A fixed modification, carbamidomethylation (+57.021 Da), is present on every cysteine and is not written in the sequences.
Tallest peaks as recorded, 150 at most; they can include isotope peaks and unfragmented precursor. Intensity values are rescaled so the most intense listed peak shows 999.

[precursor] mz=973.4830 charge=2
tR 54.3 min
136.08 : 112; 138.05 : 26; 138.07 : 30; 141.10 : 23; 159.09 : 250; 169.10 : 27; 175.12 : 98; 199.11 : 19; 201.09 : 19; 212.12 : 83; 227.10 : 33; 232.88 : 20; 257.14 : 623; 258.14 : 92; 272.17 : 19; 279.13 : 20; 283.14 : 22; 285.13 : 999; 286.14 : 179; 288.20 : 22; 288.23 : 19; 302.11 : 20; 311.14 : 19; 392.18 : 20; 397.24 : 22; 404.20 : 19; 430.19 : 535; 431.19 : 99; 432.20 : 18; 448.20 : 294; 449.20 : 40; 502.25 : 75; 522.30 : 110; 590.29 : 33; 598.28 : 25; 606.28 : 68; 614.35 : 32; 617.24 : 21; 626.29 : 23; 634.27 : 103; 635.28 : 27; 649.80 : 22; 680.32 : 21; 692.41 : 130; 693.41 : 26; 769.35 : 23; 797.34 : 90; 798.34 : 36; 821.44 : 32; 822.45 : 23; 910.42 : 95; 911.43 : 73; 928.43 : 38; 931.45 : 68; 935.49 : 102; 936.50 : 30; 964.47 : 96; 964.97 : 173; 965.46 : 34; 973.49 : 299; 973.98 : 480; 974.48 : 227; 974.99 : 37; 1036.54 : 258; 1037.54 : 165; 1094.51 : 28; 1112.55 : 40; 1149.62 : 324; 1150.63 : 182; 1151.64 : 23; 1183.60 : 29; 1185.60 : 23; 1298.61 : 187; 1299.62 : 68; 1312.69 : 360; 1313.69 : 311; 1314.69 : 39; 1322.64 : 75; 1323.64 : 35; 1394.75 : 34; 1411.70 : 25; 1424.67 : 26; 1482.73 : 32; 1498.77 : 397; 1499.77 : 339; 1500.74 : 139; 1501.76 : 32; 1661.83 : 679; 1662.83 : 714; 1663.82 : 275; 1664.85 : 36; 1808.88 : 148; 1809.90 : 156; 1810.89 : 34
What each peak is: 175.12 = y1 | 288.20 = y2 | 522.30 = y4 | 692.41 = y6 | 821.44 = y7 | 935.49 = y8 | 1036.54 = y9 | 1149.62 = y10 | 1312.69 = y11 | 1498.77 = y12 | 1661.83 = y13 | 1808.88 = y14 | 285.13 = b2 | 448.20 = b3 | 634.27 = b4 | 797.34 = b5 | 910.42 = b6 | 1424.67 = b11 | 430.19 = b3-H2O | 257.14 = a2 | 606.28 = a4 | 769.35 = a5 | 964.47 = p-H2O 2+ | 964.97 = p-NH3 2+ | 973.49 = p 2+ | 258.14 = int. GIS | 283.14 = int. FY-CO | 311.14 = int. FY | 136.08 = imm(Y) | 159.09 = imm(W) | 286.14 = b2 13C | 431.19 = b3-H2O 13C | 432.20 = b3-H2O 13C2 | 449.20 = b3 13C | 635.28 = b4 13C | 693.41 = y6 13C | 798.34 = b5 13C | 822.45 = y7 13C | 911.43 = b6 13C | 936.50 = y8 13C | 973.98 = p 2+ 13C | 974.48 = p 2+ 13C2 | 974.99 = p 2+ 13C3 | 1037.54 = y9 13C | 1150.63 = y10 13C | 1313.69 = y11 13C | 1314.69 = y11 13C2 | 1499.77 = y12 13C | 1662.83 = y13 13C | 1663.82 = y13 13C2
Likeliest peptide: HFYWYLTNEGISFLR (0.99)
Modifications: none | Elemental formula: C95H128N22O23 | Bond coverage: 12 of 14 | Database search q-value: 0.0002 | Measured neutral mass: 1944.951 Da | Stretches of unproven order: G10-I11, S12-F13

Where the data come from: Conditions of this sample: material: salivary glands (mature females); extract: soluble protein, trypsin digest. Proteins were digested with trypsin. The mass spectrometer was Q Exactive Plus.